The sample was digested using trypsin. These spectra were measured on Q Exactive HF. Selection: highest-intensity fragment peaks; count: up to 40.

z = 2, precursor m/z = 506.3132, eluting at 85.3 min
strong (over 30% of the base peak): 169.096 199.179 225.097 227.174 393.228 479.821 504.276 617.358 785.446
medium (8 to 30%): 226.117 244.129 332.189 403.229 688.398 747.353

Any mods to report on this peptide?
No, there is none to report.

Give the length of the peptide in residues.
Length: 10 residues.

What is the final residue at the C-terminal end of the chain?
Lysine, written K.

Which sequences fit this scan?
1. ILPAITAANK | 99%

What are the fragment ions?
[(169.10, "int PA"), (199.18, "a2"), (227.17, "b2"), (244.13, "y2-NH3"), (332.19, "y3"), (393.23, "y8++"), (403.23, "y4"), (504.28, "y5"), (617.36, "y6"), (688.40, "y7"), (785.45, "y8")]

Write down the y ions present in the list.
y3, y4, y5, y6, y7 and y8.

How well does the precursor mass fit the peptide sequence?
Calc. m/z 506.3135, error -0.6 ppm.